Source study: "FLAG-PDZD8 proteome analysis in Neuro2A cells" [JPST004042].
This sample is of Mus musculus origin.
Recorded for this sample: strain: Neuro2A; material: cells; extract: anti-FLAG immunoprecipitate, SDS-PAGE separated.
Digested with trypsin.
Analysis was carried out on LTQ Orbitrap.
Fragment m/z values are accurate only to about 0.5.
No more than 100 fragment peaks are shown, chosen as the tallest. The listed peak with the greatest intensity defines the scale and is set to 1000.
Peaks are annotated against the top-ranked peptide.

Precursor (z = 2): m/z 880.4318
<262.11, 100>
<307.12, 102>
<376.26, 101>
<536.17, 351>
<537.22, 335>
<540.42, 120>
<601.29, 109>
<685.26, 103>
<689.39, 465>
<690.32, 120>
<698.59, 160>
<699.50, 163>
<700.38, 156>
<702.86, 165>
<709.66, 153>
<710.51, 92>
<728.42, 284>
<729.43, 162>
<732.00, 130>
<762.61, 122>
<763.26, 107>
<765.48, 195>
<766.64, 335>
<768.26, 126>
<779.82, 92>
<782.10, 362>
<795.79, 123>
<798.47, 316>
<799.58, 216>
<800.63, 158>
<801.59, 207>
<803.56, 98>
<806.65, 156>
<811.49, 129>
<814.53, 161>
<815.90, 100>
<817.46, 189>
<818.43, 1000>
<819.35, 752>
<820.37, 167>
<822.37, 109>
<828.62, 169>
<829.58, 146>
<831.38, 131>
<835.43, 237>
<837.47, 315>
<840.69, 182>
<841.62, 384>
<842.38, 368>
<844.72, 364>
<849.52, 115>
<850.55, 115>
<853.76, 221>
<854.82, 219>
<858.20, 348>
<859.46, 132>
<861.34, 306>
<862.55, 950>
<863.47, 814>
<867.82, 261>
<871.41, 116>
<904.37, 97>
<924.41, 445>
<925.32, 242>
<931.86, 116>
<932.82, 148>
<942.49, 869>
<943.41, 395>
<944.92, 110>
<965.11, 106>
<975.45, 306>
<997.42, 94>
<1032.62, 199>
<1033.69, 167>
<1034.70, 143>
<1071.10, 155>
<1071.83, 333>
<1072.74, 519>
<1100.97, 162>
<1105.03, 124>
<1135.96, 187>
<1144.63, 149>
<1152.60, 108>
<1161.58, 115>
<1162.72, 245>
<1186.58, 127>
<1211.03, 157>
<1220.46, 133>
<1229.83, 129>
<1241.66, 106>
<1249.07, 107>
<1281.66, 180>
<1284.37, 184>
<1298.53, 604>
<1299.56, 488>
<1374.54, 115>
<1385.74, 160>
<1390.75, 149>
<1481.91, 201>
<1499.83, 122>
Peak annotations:
mz,ion
262.11,y2
689.39,y6
690.32,y6 iso1
728.42,b7
729.43,b7 iso1
811.49,b8-H2O
818.43,y7
871.41,p-H2O++
942.49,b9
943.41,b9 iso1
1032.62,y9
1161.58,y10
1281.66,b12-NH3
1298.53,b12
1299.56,b12 iso1
1385.74,b13
Best hit: AGIEDIETLENLSLDQ
P(correct): 99%
Formula: C74H122N18O31 | Calculated mass: 1758.8523 Da | Intensity explained: 23% | Neutral mass: 1758.849 Da